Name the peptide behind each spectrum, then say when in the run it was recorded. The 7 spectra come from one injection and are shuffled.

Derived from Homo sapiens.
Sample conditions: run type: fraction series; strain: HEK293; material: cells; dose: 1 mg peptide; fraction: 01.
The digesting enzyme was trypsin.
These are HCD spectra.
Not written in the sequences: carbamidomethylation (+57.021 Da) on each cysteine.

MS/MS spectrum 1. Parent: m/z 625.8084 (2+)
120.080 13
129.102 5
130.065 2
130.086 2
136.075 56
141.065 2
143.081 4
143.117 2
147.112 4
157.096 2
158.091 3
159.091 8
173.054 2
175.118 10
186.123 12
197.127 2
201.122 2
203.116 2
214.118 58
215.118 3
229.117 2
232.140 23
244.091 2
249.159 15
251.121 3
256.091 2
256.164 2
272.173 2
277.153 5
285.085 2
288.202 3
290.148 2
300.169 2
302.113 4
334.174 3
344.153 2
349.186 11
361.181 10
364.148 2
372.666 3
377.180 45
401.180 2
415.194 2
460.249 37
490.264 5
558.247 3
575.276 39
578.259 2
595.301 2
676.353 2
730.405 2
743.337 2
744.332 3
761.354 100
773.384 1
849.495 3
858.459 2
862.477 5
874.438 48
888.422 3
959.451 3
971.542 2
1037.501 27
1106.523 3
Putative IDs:
* (carb)-GIYLWDVEGR 99%
Identified fragments: 175.118 is y1, 232.140 is y2, 361.181 is y3, 460.249 is y4, 575.276 is y5, 761.354 is y6, 874.438 is y7, 1037.501 is y8, 214.118 is b2, 377.180 is b3, 490.264 is b4, 158.091 is y1-NH3, 344.153 is y3-NH3, 558.247 is y5-NH3, 743.337 is y6-H2O, 744.332 is y6-NH3, 372.666 is y6-NH3 2+, 186.123 is a2, 349.186 is a3, 201.122 is internal VE-CO, 229.117 is internal VE, 249.159 is internal IY-CO, 272.173 is internal LW-CO, 277.153 is internal IY, 300.169 is internal LW, 302.113 is internal WD, 401.180 is internal WDV, 415.194 is internal LWD, 578.259 is internal YLWD, 136.075 is imm. Y, 159.091 is imm. W, 215.118 is b2 M+1
RT (min): 112.2

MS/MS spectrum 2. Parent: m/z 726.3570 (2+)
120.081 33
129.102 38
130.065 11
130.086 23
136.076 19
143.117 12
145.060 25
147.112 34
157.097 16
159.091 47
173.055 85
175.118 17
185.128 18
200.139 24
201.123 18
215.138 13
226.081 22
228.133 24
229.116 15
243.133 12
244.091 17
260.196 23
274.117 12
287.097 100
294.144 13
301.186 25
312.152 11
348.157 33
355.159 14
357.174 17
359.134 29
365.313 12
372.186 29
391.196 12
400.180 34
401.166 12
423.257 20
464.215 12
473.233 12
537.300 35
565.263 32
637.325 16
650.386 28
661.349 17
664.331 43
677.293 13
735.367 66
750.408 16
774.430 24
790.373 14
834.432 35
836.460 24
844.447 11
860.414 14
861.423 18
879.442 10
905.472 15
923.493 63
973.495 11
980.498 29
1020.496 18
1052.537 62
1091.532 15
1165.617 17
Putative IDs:
* (carb)-ENLESWLNYLK 99%
Identified fragments: 147.112 is y1, 260.196 is y2, 423.257 is y3, 537.300 is y4, 650.386 is y5, 836.460 is y6, 923.493 is y7, 1052.537 is y8, 1165.617 is y9, 173.055 is b1, 287.097 is b2, 400.180 is b3, 129.102 is y1-H2O, 130.086 is y1-NH3, 145.060 is a1, 372.186 is a3, 200.139 is internal NL-CO, 215.138 is internal LE-CO, 228.133 is internal NL, 243.133 is internal LE, 274.117 is internal SW, 357.174 is internal NLE, 391.196 is internal LNY, 136.076 is imm. Y, 159.091 is imm. W
RT (min): 161.9

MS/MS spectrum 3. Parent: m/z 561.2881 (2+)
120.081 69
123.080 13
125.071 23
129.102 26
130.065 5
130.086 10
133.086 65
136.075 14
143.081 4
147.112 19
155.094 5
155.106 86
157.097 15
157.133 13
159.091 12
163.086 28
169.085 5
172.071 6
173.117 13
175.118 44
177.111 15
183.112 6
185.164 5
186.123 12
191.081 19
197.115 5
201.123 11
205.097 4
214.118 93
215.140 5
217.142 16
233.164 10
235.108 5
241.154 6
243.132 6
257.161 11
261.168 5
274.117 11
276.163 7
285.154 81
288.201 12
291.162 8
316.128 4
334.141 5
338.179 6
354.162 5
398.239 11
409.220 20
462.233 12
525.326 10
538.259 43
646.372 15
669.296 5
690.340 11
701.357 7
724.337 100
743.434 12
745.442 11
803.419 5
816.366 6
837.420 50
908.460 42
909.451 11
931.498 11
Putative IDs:
* (carb)-GLALWEAYR 99%
Identified fragments: 175.118 is y1, 338.179 is y2, 409.220 is y3, 538.259 is y4, 724.337 is y5, 837.420 is y6, 908.460 is y7, 214.118 is b2, 285.154 is b3, 398.239 is b4, 354.162 is y5-NH3 2+, 186.123 is a2, 257.161 is a3, 235.108 is internal AY, 316.128 is internal WE, 136.075 is imm. Y, 159.091 is imm. W
RT (min): 110.8

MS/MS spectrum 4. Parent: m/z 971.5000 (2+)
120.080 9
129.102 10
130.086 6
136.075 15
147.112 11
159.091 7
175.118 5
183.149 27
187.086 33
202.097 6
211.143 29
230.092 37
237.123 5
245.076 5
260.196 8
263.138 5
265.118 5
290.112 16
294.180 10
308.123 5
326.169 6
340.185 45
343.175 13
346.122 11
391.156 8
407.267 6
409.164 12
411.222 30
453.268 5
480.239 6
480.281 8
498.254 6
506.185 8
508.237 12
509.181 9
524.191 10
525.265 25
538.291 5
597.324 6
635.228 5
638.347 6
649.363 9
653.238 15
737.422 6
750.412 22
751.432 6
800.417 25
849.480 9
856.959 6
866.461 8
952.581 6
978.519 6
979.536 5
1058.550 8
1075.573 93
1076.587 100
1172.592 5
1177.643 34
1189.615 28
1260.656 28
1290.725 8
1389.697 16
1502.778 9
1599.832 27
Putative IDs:
* (carb)-WLPLEANPEVTNQFLK 99%
Identified fragments: 147.112 is y1, 260.196 is y2, 407.267 is y3, 649.363 is y5, 750.412 is y6, 849.480 is y7, 978.519 is y8, 1075.573 is y9, 538.291 is y9 2+, 1189.615 is y10, 1260.656 is y11, 1389.697 is y12, 1502.778 is y13, 1599.832 is y14, 800.417 is y14 2+, 856.959 is y15 2+, 230.092 is b1, 343.175 is b2, 129.102 is y1-H2O, 130.086 is y1-NH3, 1058.550 is y9-NH3, 1172.592 is y10-NH3, 202.097 is a1, 183.149 is internal LP-CO, 211.143 is internal LP, 326.169 is internal PEV, 340.185 is internal PLE, 411.222 is internal PLEA, 453.268 is internal LPLE, 525.265 is internal PLEAN, 120.080 is imm. F, 159.091 is imm. W
RT (min): 157.8

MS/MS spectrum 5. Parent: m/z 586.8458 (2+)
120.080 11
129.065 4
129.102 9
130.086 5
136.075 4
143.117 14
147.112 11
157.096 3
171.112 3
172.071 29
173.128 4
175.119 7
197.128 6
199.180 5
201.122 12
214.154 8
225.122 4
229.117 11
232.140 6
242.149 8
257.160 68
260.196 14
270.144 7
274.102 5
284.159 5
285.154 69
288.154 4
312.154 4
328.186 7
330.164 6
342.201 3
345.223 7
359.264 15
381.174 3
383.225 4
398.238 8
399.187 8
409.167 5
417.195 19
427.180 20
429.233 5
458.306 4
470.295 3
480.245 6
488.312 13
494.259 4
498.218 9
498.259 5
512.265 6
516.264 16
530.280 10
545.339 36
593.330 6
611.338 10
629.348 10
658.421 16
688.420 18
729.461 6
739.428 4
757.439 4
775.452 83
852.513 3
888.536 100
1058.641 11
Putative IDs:
* (carb)-AGIISTVEVLK 99%
Identified fragments: 147.112 is y1, 260.196 is y2, 359.264 is y3, 688.420 is y6, 775.452 is y7, 888.536 is y8, 1058.641 is y10, 172.071 is b2, 285.154 is b3, 398.238 is b4, 129.102 is y1-H2O, 130.086 is y1-NH3, 470.295 is y4-H2O, 757.439 is y7-H2O, 257.160 is a3, 143.117 is internal GI-CO, 171.112 is internal GI, 173.128 is internal IS-CO, 201.122 is internal IS, 229.117 is internal VE, 270.144 is internal STV-H2O, 288.154 is internal STV, 312.154 is internal TVE-H2O, 328.186 is internal VEV, 330.164 is internal TVE, 342.201 is internal EVL, 417.195 is internal STVE, 429.233 is internal TVEV
RT (min): 110.1

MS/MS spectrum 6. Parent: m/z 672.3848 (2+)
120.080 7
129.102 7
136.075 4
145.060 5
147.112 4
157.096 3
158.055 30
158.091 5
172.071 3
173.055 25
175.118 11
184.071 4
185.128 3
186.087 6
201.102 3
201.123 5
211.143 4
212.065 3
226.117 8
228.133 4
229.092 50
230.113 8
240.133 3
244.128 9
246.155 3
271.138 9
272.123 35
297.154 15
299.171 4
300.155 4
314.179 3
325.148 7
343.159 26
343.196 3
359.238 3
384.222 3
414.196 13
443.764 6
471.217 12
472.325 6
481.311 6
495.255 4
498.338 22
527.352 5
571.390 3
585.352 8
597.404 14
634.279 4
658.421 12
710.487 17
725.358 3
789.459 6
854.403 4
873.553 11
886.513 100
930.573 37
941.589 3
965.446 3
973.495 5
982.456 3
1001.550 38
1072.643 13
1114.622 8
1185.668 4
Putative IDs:
* (carb)-EVAAGYLVPLLR 99%
Identified fragments: 175.118 is y1, 498.338 is y4, 597.404 is y5, 710.487 is y6, 873.553 is y7, 930.573 is y8, 1072.643 is y10, 173.055 is b1, 272.123 is b2, 343.159 is b3, 414.196 is b4, 471.217 is b5, 634.279 is b6, 158.091 is y1-NH3, 481.311 is y4-NH3, 325.148 is b3-H2O, 145.060 is a1, 244.128 is a2, 299.171 is internal VAAG, 136.075 is imm. Y
RT (min): 141.6

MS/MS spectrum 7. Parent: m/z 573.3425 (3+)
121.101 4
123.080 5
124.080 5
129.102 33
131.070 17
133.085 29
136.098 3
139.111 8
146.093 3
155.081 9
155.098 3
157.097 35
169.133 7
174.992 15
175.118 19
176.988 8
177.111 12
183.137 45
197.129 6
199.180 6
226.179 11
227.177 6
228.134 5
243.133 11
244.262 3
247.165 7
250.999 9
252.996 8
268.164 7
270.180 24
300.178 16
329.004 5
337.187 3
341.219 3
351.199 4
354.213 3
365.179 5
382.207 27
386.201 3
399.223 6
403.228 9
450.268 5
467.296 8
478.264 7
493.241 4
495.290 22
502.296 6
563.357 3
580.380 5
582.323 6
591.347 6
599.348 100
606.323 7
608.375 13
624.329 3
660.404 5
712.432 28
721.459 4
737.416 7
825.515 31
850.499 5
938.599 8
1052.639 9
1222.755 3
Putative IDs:
* (carb)-ILEPGLNILIPVLDR 99%
Identified fragments: 175.118 is y1, 403.228 is y3, 502.296 is y4, 599.348 is y5, 300.178 is y5 2+, 712.432 is y6, 825.515 is y7, 938.599 is y8, 1052.639 is y9, 1222.755 is y11, 660.404 is y12 2+, 157.097 is b1, 270.180 is b2, 399.223 is b3, 386.201 is y3-NH3, 582.323 is y5-NH3, 478.264 is b4-H2O, 129.102 is a1, 155.081 is internal PG, 169.133 is internal PV-CO, 197.129 is internal PV, 228.134 is internal LN, 243.133 is internal LE, 268.164 is internal PGL, 341.219 is internal LNI, 382.207 is internal PGLN, 495.290 is internal PGLNI, 608.375 is internal PGLNIL
RT (min): 199.2